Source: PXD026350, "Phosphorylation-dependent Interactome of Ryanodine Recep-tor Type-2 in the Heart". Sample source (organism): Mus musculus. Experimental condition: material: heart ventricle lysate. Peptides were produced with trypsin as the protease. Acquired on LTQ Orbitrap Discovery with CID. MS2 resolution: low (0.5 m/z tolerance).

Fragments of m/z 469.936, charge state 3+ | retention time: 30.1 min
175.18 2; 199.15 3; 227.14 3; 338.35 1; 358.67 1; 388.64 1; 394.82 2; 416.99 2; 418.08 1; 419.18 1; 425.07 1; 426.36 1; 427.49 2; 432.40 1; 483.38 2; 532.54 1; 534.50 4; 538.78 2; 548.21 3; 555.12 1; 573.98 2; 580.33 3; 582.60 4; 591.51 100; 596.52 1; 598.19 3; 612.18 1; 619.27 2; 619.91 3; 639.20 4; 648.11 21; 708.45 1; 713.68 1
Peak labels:
ion	m/z
y9++	591.51
y10++	648.11
b2	227.14
a2	199.15
y4	580.33
Likeliest peptide: LLSEKEKEIYR
How sure: very strong
Modified residues: none
Molecular formula: C63H106N16O20
Monoisotopic mass: 1406.7769 Da
Intensity explained: 71%
Bonds covered: 3 of 10
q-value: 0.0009
Protein: Ryanodine receptor 2 (Ryr2, E9Q401)
Location: 2761-2771
Species: Mus musculus
Order not shown by the fragments: S3-K7, E8-R11